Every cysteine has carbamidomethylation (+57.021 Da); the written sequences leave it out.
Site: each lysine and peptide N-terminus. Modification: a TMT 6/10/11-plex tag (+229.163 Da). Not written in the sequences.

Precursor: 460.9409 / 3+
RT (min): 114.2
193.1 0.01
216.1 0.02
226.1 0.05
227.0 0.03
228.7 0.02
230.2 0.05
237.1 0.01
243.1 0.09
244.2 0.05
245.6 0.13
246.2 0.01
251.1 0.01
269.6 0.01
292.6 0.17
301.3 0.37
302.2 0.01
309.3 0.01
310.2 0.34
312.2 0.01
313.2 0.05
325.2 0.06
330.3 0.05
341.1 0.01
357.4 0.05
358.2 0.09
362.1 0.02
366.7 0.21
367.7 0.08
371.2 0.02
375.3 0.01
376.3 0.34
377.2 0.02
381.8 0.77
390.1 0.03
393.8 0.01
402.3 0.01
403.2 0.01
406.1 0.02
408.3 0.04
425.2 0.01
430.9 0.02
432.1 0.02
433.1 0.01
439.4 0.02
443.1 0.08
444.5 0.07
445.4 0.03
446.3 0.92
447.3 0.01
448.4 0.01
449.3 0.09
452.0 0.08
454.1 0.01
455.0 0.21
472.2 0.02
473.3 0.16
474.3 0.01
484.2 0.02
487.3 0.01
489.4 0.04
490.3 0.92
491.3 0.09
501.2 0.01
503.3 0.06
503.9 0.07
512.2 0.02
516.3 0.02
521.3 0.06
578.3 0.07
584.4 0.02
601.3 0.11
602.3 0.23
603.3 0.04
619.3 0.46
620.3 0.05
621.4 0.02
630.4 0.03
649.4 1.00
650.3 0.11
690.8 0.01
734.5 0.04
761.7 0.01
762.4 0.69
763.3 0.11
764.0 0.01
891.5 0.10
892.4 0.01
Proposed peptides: {"M[Oxidation]LEICLK": 0.90}
Modified residues: oxidation on M1; Molecular formula: C55[13C]8H111N11[15N]2O16S2; Calculated monoisotopic mass: 1379.7922 Da; Precursor error: +6.3 ppm; Bonds covered: 5 of 6; Protein: Tyrosine-protein kinase ABL1 (ABL1, P00519); Taxon: Homo sapiens; Observed mass: 1379.801 Da; Order not fixed by the main ion series: M1-L2
Matched peaks:
245.6  b2++ or y2++
310.2  b3++
325.2  y3++
366.7  b4++
376.3  y1+
381.8  y4++
446.3  y5++
455.0  precursor-H2O+++
472.2  b2-H2O+
473.3  b2-NH3+
474.3  b2-NH3+ iso1
489.4  y2+
490.3  b2+
491.3  b2+ iso1
601.3  b3-H2O+
602.3  b3-NH3+
603.3  b3-NH3+ iso1
619.3  b3+
620.3  b3+ iso1
649.4  y3+
650.3  y3+ iso1
762.4  y4+
763.3  y4+ iso1
891.5  y5+

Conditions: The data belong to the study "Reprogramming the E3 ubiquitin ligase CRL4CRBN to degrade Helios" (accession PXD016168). Sample organism: Homo sapiens. Recorded for this sample: run type: fraction series; strain: Jurkat; material: cells; health: T-cell acute lymphoblastic leukemia cell line; time: 4 hours; tmt channels: vehicle (DMSO) x3, ALV1 1 µM, ALV2 1 µM; fraction: 3. Protein cleavage by trypsin. Mass spectrometer: Orbitrap Fusion Lumos. Fragmentation method: CID. Fragment m/z values are accurate only to about 0.5.